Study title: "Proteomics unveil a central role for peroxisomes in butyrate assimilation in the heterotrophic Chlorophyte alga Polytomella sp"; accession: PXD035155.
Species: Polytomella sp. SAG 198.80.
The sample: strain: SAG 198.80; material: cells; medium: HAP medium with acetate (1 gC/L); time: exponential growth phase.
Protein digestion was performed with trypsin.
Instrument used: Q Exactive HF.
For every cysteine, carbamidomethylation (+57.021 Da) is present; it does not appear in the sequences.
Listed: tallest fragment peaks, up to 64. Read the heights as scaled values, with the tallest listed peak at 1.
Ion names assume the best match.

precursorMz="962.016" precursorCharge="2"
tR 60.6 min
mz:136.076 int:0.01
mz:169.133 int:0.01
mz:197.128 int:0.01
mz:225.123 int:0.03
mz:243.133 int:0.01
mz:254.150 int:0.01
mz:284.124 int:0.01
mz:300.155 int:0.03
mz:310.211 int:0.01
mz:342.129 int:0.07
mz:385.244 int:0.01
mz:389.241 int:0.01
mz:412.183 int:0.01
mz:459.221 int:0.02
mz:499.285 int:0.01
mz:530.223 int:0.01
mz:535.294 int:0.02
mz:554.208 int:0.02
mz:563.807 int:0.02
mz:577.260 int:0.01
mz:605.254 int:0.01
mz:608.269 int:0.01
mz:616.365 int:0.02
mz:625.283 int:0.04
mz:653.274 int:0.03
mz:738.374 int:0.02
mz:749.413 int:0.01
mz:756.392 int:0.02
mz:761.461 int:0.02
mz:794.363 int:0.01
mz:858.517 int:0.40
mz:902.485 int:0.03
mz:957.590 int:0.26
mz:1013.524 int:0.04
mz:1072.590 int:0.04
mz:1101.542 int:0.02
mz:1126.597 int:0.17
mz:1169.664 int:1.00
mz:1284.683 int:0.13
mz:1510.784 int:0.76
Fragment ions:
y5+	535.294
y7+	761.461
y8+	858.517
y9+	957.590
y11+	1169.664
y12+	1284.683
y14+	1510.784
b2+	243.133
b3+	300.155
b2-H2O+	225.123
internal VP-CO	169.133
internal VP	197.128
internal VPL	310.211
internal PED	342.129
internal PEDPD	554.208
internal PEDPDV	653.274
Best candidate: ELGLPEDPDVPLLGFVGR, firm, 99%
Share of listed intensity explained: 83%
Protein match: Starch synthase, chloroplastic/amyloplastic (PPAR00522_LOCUS18337, A0A7S0YPD4)
Neutral mass: 1922.017 Da